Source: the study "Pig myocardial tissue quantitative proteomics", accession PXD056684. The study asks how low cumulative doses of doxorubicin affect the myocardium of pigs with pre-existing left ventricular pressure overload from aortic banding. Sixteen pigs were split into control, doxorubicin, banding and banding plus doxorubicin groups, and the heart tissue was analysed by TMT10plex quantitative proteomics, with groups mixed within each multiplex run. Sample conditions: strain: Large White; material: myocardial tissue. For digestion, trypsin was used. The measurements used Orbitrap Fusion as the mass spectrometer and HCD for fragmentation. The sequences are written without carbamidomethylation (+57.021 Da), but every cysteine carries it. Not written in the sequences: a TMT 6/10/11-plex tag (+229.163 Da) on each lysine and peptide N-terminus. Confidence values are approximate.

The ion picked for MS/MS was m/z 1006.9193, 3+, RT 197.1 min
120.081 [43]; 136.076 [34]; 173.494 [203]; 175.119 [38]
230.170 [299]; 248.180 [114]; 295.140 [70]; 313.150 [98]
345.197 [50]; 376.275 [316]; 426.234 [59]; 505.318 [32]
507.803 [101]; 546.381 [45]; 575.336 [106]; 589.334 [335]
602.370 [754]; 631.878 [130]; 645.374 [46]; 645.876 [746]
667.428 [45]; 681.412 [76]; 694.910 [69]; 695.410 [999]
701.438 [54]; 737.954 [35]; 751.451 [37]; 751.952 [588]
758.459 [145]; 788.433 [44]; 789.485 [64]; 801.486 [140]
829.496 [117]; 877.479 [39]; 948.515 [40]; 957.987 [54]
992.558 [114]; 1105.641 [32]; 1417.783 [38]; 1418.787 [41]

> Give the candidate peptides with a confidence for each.
DSKPQYLVLVPSQLYAGVPEK
Conf.: 0.99

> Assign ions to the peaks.
| m/z | ion |
|---|---|
| 376.28 | y1 |
| 505.32 | y2 |
| 602.37 | y3 |
| 701.44 | y4 |
| 758.46 | y5 |
| 829.50 | y6 |
| 992.56 | y7 |
| 1105.64 | y8 |
| 1417.78 | y11 |
| 345.20 | b1 |
| 789.49 | b3 |
| 507.80 | b5++ |
| 589.33 | b6++ |
| 645.88 | b7++ |
| 695.41 | b8++ |
| 751.95 | b9++ |
| 801.49 | b10++ |
| 295.14 | int. PSQ-H2O |
| 313.15 | int. PSQ |
| 426.23 | int. PSQL |
| 136.08 | Y immonium |
| 230.17 | tag ion |
| 1418.79 | y11 isotope |